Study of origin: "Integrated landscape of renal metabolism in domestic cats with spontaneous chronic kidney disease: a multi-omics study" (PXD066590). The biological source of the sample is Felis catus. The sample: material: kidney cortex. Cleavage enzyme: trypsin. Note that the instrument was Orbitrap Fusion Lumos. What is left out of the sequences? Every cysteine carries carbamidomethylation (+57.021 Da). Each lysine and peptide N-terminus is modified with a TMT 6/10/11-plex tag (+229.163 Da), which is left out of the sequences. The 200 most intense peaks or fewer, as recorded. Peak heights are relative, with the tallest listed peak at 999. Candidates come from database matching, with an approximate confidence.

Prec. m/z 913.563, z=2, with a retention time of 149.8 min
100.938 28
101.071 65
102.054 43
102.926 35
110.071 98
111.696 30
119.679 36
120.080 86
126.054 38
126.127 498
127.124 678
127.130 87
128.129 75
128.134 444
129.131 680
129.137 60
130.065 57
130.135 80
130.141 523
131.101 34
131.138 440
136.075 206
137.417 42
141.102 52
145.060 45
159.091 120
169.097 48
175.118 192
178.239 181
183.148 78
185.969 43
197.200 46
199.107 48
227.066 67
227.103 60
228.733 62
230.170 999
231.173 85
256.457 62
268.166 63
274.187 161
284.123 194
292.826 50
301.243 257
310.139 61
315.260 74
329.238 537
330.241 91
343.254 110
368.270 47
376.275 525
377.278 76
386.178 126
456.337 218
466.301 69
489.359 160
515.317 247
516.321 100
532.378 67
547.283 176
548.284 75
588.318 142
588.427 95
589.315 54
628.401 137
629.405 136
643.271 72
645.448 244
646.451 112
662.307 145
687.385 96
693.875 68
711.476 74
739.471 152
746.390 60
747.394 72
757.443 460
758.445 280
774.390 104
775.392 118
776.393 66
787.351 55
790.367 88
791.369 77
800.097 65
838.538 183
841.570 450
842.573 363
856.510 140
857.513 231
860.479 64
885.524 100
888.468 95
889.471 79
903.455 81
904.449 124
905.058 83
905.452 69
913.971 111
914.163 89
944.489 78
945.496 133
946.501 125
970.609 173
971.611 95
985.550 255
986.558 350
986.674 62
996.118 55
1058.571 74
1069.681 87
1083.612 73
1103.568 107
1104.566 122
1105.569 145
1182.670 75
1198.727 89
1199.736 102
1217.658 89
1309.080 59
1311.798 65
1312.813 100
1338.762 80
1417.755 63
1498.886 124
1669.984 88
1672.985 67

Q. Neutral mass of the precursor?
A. A neutral mass of 1825.111 Da follows from (m/z − 1.00728) × 2.

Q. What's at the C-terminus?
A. Lysine, i.e. K.

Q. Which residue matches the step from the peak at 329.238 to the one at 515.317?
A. Delta = 186.079; match: tryptophan (W) (residue mass 186.079).

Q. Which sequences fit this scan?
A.
* VWLEVEPVGVLK: 99%

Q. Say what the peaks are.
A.
| m/z | ion |
|---|---|
| 102.054 | immonium E |
| 126.127 | reporter |
| 127.124 | reporter |
| 127.130 | reporter |
| 128.129 | reporter |
| 128.134 | reporter |
| 129.131 | reporter |
| 129.137 | reporter |
| 130.135 | reporter |
| 130.141 | reporter |
| 131.138 | reporter |
| 159.091 | immonium W |
| 230.170 | cleaved tag |
| 231.173 | cleaved tag M+1 |
| 301.243 | a1 |
| 329.238 | b1 |
| 330.241 | b1 M+1 |
| 376.275 | y1 |
| 377.278 | y1 M+1 |
| 466.301 | internal PVGVL |
| 489.359 | y2 |
| 515.317 | b2 |
| 516.321 | b2 M+1 |
| 588.427 | y3 |
| 628.401 | b3 |
| 645.448 | y4 |
| 646.451 | y4 M+1 |
| 757.443 | b4 |
| 758.445 | b4 M+1 |
| 841.570 | y6 |
| 842.573 | y6 M+1 |
| 856.510 | b5 |
| 970.609 | y7 |
| 971.611 | y7 M+1 |
| 985.550 | b6 |
| 1069.681 | y8 |
| 1198.727 | y9 |
| 1199.736 | y9 M+1 |
| 1311.798 | y10 |

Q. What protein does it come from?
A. Melanoma cell adhesion molecule (MCAM, A0ABI7YS27), residues 430 to 441.

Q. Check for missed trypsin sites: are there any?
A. Missed sites: 0.